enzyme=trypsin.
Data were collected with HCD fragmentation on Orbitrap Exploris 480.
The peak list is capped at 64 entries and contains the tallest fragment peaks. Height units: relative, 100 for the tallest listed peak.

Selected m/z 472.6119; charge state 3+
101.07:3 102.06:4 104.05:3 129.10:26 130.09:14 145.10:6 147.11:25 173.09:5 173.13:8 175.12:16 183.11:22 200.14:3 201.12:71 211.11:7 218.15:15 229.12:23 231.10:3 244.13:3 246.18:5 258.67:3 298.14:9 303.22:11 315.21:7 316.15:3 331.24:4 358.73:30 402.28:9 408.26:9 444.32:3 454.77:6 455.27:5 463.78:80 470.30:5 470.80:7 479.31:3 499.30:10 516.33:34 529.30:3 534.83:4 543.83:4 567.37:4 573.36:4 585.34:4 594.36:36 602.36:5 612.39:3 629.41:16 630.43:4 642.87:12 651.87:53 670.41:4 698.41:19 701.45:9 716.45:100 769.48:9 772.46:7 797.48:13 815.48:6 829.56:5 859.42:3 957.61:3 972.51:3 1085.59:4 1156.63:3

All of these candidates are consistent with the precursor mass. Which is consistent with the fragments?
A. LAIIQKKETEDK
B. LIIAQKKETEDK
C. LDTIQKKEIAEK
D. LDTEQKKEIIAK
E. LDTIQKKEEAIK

D (LDTEQKKEIIAK).

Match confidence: near certain, 99%
Assigned peaks: imm Q 101.07, imm E 102.06, y1-18 129.10, y1-17 130.09, y1 147.11, y2-18 200.14, a2 201.12, b2-18 211.11, y2 218.15, b2 229.12, y3 331.24, y4 444.32, y8-18^2 470.30, y8-17^2 470.80, y8^2 479.31, y9-18^2 534.83, y9^2 543.83, y5 573.36, y10^2 594.36, y11-18^2 642.87, y11^2 651.87, y7 829.56, y8 957.61, b8 972.51, b9 1085.59
Probably co-isolated: EVSLNVKR (2+, m/z 472.78): y1 175.12, y2 303.22, b3 316.15, y3 402.28, y4 516.33, y5 629.41, y6 716.45